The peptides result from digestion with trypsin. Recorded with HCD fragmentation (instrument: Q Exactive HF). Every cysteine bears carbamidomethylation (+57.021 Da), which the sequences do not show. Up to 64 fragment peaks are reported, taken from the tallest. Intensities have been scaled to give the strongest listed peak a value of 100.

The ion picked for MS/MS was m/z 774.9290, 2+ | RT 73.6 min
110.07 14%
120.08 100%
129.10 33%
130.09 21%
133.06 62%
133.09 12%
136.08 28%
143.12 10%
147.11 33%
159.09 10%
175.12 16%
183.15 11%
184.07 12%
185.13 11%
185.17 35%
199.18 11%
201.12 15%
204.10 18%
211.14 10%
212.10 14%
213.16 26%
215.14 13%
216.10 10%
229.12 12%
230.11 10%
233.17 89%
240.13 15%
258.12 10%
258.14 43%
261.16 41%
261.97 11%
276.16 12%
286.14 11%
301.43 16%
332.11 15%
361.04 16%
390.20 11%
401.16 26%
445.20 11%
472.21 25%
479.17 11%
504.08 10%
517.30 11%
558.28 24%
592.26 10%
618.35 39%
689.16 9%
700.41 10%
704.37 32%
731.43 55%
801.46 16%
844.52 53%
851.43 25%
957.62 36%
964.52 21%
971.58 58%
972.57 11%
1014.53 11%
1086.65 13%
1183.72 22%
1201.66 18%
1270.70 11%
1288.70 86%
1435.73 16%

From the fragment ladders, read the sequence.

The precursor ion at m/z 774.9290 carries charge 2+, so its neutral mass is 1547.843 Da.

y-ion series, C-terminus onward, starting at 19.018 (water plus a proton):
y1 147.11: +128.09 = K
y2 276.16: +129.05 = E
y4 517.30: +241.14 = a gap that may be L/I + Q (this step gives no order)
y5 618.35: +101.05 = T
y6 731.43: +113.08 = L/I
y7 844.52: +113.09 = L/I
y8 957.62: +113.10 = L/I
y9 1086.65: +129.03 = E
y10 1201.66: +115.01 = D
y11 1288.70: +87.04 = S
Step from the final y ion to the whole peptide (MH+): 260.15 = a gap that may be F + L/I (this step gives no order)

b series, reading in from the N-terminus, initial value a proton (1.007):
b2 261.16: +260.15 = a gap that may be F + L/I (this step gives no order)
b ion 592.26: +331.10 = an open gap

From these steps alone: <260.15>SDELLLT<241.14>EK. Mass does not tell L from I, so L stands for either.

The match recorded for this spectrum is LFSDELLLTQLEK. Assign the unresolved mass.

LF accounts for the 260.15 gap (calc. 260.152).
QL accounts for the 241.14 gap (calc. 241.143).
Calculated mass 1547.845 Da; observed 1547.843 Da.

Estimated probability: 0.99
Fragment annotation: 120.08 -> imm. F, 233.17 -> a2, 1288.70 -> y11, 731.43 -> y6, 844.52 -> y7, 258.14 -> y2-H2O, 261.16 -> b2, 618.35 -> y5, 957.62 -> y8, 147.11 -> y1, 129.10 -> y1-H2O, 130.09 -> y1-NH3, 1201.66 -> y10, 332.11 -> internal SDE, 212.10 -> internal TQ-H2O, 215.14 -> internal LT, 1086.65 -> y9, 276.16 -> y2, 517.30 -> y4, 445.20 -> internal SDEL, 1270.70 -> y11-H2O, 230.11 -> internal TQ, 592.26 -> b5